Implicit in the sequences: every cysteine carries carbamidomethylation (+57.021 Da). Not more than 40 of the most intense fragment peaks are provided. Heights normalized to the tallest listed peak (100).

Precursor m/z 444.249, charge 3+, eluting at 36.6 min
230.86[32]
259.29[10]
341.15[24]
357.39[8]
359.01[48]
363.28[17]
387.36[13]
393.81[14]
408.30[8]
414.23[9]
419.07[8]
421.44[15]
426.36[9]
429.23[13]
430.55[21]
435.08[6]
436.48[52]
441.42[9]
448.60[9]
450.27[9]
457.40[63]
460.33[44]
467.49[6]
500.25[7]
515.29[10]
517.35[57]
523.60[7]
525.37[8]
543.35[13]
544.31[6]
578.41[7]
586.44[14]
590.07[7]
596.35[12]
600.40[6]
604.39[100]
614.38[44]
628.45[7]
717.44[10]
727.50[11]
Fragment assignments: 363.28 is y3; 460.33 is y4; 230.86 is y4++; 517.35 is y5; 604.39 is y6; 717.44 is y7; 359.01 is y7++; 414.23 is b4; 614.38 is b6; 727.50 is b7; 436.48 is b9++; 450.27 is y9-H2O++; 543.35 is y11-H2O++; 467.49 is b5-H2O; 457.40 is a5; 259.29 is y5++ or y2-NH3
Top candidate: VKSVAEISGPSTR [99%]
Mods: none
Formula: C56H99N17O20
Calculated mass: 1329.7252 Da
Matched intensity: 68%
Backbone bonds with an ion: 6 of 12
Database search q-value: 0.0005
Residues the ladder does not order: V1-V4, A5-E6, S11-R13

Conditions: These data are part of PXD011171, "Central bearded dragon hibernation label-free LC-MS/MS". The material is from Pogona vitticeps. Protease for the digest: trypsin. The instrument was Orbitrap Fusion Lumos. MS2 resolution: low (0.5 m/z tolerance).